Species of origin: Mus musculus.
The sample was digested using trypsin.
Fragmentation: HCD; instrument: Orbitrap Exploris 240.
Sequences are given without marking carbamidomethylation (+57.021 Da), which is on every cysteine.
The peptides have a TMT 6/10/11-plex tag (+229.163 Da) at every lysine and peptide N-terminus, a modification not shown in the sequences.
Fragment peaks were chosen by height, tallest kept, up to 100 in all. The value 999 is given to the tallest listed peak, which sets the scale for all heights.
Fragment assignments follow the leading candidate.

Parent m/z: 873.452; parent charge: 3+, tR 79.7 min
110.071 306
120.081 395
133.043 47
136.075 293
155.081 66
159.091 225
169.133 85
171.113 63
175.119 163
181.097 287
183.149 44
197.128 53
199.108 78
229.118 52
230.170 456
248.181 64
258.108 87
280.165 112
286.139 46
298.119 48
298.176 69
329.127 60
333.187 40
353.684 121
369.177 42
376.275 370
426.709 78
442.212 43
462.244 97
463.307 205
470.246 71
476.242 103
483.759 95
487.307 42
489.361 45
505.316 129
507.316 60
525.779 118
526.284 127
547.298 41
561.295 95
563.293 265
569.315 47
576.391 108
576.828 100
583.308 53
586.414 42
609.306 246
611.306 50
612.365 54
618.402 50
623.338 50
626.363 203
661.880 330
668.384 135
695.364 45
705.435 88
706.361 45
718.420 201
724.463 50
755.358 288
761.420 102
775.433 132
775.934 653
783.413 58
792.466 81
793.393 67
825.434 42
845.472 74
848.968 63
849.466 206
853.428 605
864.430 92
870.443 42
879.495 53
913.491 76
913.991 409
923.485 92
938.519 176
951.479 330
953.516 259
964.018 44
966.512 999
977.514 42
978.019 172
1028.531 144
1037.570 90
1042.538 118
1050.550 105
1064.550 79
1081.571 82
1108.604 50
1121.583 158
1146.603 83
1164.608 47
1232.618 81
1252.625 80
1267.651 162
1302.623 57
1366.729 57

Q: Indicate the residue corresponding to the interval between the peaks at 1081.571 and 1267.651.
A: Difference 186.080, in line with tryptophan (W) (residue mass 186.079).

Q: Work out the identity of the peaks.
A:
y1 175.119
y3 333.187
y4 470.246
y5 569.315
y6 668.384
y7 783.413
y9 953.516
y10 1081.571
y11 1267.651
y12 1366.729
b3 611.306
b5 755.358
b7 951.479
b8 1050.550
b9 1121.583
b10 1252.625
y10-NH3 1064.550
y15-H2O++ 825.434
y17-H2O++ 923.485
a3 583.308
internal GLD 286.139
imm. H 110.071
imm. Y 136.075
imm. W 159.091
tag ion 230.170

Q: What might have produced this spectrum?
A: YMSSGPVVAMVWQGLDVVHASR
Reliability: 0.99

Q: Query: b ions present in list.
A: b3, b5, b7, b8, b9 and b10.

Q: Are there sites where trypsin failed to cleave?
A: There are none.